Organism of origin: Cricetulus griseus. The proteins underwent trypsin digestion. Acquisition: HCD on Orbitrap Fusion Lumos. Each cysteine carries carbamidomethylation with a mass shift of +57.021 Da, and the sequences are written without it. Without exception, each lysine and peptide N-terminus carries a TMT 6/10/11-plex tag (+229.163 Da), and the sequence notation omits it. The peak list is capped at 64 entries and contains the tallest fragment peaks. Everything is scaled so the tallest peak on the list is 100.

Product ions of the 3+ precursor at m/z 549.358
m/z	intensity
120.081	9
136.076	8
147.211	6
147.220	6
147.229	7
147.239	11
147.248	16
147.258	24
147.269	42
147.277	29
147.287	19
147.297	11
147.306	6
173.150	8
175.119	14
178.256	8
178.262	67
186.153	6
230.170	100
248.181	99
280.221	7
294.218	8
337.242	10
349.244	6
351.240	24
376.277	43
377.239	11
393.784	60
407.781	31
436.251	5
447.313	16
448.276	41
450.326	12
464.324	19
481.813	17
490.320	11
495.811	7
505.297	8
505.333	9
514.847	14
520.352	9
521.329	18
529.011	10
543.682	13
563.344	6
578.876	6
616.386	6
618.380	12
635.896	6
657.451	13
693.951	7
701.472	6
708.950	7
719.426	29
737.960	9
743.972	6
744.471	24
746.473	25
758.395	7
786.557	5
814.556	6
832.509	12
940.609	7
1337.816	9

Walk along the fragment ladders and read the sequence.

The neutral mass calculated from the precursor m/z 549.358 and charge 3+ is 1645.052 Da.

Take water plus a proton (19.018) as the start and read the y series from the C-terminus:
y1 376.277: +357.259 = K(+229.16)
y2 490.320: +114.043 = N
y3 618.380: +128.060 = Q
y4 719.426: +101.046 = T
y5 832.509: +113.083 = L/I
Subtracting the last y ion from MH+: 813.55 = an unassigned stretch

In the b series, reading runs from the N-terminus and begins at a proton (1.007):
b2 701.472: +700.465 = a mass that would fit K(+229.16) + N, after taking off the terminal +229.16
b3 814.556: +113.084 = L/I

Result: <gap 700.465>LLTQNK, incomplete where a mass is shown. Any L could be I.

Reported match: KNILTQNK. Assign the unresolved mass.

700.465 Da is [+229.1629]-K[+229.1629]N, whose residues add up to 700.464.
The whole peptide comes to 1645.050 Da, against 1645.052 measured.

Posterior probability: 0.99
Fragment annotation:
230.170  tag ion
294.218  b1++
351.240  b2++
376.277  y1
407.781  b3++
464.324  b4++
490.320  y2
514.847  b5++
543.682  precursor-NH3+++
578.876  b6++
618.380  y3
635.896  b7++
701.472  b2
719.426  y4
786.557  a3
814.556  b3
832.509  y5